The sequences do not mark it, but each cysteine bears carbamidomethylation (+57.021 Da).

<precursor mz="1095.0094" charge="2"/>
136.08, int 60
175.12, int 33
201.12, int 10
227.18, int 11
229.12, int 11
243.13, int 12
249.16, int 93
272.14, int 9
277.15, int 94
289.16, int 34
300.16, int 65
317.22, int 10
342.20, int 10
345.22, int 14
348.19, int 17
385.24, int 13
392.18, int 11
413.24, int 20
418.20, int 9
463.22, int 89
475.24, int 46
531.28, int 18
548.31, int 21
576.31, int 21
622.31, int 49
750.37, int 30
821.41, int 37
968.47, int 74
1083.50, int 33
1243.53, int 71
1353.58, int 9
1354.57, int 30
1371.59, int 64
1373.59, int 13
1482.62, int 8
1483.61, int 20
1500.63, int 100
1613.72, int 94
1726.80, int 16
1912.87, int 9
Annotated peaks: 175.12 -> y1, 289.16 -> y2, 475.24 -> y3, 622.31 -> y4, 750.37 -> y5, 821.41 -> y6, 968.47 -> y7, 1083.50 -> y8, 1243.53 -> y9, 1371.59 -> y10, 1500.63 -> y11, 1613.72 -> y12, 1726.80 -> y13, 1912.87 -> y15, 277.15 -> b2, 348.19 -> b3, 463.22 -> b4, 576.31 -> b5, 272.14 -> y2-NH3, 1353.58 -> y10-H2O, 1354.57 -> y10-NH3, 1482.62 -> y11-H2O, 1483.61 -> y11-NH3, 249.16 -> a2, 548.31 -> a5, 201.12 -> internal DI-CO, 227.18 -> internal IL, 229.12 -> internal DI, 243.13 -> internal LE, 300.16 -> internal LAD, 342.20 -> internal DIL, 413.24 -> internal LADI, 136.08 -> Y immonium
Ranked matches:
#1 YLADILEQCDFAQFWNR (0.99)
Elemental formula: C100H141N25O29S; Calculated mass: 2188.0048 Da; Precursor error: -0.2 ppm; Bonds covered: 15 of 16; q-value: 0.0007; Observed mass: 2188.004 Da; Order not shown by the fragments: Y1-L2

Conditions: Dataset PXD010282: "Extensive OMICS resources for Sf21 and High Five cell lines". Species in the dataset: Spodoptera frugiperda and Trichoplusia ni. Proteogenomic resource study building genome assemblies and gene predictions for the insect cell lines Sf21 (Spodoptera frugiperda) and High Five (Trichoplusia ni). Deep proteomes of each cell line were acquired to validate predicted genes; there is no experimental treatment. The sample: strain: Sf21; material: cells; extract: tryptic peptides, high pH reversed-phase prefractionated; method: MaxQuant Andromeda peak list, HCD FTMS. Protease for the digest: trypsin. The peak lists were processed by MaxQuant, which moves fragments of known charge to their 1+ m/z.